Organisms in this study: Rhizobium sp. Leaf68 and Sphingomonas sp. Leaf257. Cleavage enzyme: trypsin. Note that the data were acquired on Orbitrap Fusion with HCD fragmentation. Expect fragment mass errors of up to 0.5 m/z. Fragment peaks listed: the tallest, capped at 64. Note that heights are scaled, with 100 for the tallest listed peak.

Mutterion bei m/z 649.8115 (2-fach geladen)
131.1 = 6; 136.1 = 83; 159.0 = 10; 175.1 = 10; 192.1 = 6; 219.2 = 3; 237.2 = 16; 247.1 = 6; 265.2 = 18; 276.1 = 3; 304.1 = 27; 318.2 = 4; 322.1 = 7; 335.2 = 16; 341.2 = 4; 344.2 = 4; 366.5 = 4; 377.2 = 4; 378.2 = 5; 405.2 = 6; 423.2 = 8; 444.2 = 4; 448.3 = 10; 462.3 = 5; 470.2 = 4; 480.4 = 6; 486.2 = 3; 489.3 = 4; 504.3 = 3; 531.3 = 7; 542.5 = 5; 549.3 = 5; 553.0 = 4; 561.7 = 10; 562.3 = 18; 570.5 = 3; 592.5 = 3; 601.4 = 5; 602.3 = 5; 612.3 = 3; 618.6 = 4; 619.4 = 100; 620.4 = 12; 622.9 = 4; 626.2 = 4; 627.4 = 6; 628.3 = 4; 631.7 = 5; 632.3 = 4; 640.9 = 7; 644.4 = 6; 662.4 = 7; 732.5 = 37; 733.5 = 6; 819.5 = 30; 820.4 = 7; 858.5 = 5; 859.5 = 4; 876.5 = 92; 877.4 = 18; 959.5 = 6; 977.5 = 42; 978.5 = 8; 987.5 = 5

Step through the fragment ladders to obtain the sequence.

The precursor m/z of 649.8115 at charge 2+ translates to a neutral mass of 1297.608 Da.

With water plus a proton (19.018) as the starting point, the y ladder from the C-terminus reads:
y1 175.1: +156.1 = R
y2 335.2: +160.1 = C(+57.02)
y3 448.3: +113.1 = L/I
y4 562.3: +114.0 = N
y5 619.4: +57.1 = G
y6 732.5: +113.1 = L/I
y7 819.5: +87.0 = S
y8 876.5: +57.0 = G
y9 977.5: +101.0 = T
End of the y ladder to MH+: 321.1 = a stretch of undetermined residues

b-ion ladder, read starting at the N-terminus, from a single proton (1.007):
b2 159.0: +158.0 = tentatively A + S, or G + T, order unknown
b3 322.1: +163.1 = Y
b4 423.2: +101.1 = T

These singly charged ions give only part of the sequence: [gap 158.0]YTGSLGNLC(cam)R. Leu and Ile weigh the same, so both are written L.

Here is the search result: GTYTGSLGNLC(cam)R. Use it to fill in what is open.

158.0: GT, 158.069 by calculation
Peptide mass: 1297.608 Da (calculated).

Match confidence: 99%
Peak assignments: {"131.1": "a2", "136.1": "Y immonium", "159.0": "b2", "175.1": "y1", "304.1": "b3-H2O", "318.2": "y2-NH3", "322.1": "b3", "335.2": "y2", "405.2": "b4-H2O", "423.2": "b4", "448.3": "y3", "462.3": "b5-H2O", "489.3": "y9^2", "549.3": "b6-H2O", "562.3": "y4", "601.4": "y5-H2O", "619.4": "y5", "620.4": "y5 iso1", "640.9": "prec-H2O^2", "662.4": "b7-H2O", "732.5": "y6", "733.5": "y6 iso1", "819.5": "y7", "820.4": "y7 iso1", "858.5": "y8-H2O", "876.5": "y8", "877.4": "y8 iso1", "959.5": "y9-H2O", "977.5": "y9", "978.5": "y9 iso1"}